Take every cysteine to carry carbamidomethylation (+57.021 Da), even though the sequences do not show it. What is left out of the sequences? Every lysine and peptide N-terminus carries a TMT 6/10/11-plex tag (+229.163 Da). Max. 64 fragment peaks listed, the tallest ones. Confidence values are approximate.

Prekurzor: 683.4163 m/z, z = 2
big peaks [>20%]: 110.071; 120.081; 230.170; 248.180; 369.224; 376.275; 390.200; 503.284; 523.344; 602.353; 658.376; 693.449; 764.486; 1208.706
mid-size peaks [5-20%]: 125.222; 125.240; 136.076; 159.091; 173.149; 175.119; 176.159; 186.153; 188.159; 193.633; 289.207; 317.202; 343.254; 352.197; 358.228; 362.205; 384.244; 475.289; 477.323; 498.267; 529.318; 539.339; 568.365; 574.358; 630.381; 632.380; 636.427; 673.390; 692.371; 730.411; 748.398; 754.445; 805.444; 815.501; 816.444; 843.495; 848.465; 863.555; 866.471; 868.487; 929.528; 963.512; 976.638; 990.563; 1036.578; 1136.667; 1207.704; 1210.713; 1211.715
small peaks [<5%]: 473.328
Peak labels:
376.275 → y1 +K
523.344 → y2 +F
636.427 → y3 +L
693.449 → y4 +G
764.486 → y5 +A
863.555 → y6 +V
976.638 → y7 +L
390.200 → b1 +C
503.284 → b2 +L
602.353 → b3 +V
673.390 → b4 +A
730.411 → b5 +G
843.495 → b6 +L
990.563 → b7 +F
362.205 → a1
475.289 → a2
574.358 → a3
815.501 → a6
120.081 → immonium F
230.170 → tag ion
Leading candidate: CLVAGLFK (strong)
Modifications: only the fixed ones | Formula: C58[13C]8H110N12[15N]2O14S | Precursor mass error: -5.5 ppm | Explained intensity: 50% | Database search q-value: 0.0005 | Protein: Acid phosphatase 6, lysophosphatidic (acp6, A0A8C5BUU7) | Residues: 249-256 | Organism: Gadus morhua

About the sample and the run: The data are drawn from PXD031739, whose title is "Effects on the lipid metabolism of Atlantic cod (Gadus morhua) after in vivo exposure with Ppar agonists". The sample was taken from Gadus morhua. Experimental condition: material: liver. The enzyme used for digestion was trypsin. Fragmentation by HCD; spectra measured on Q Exactive.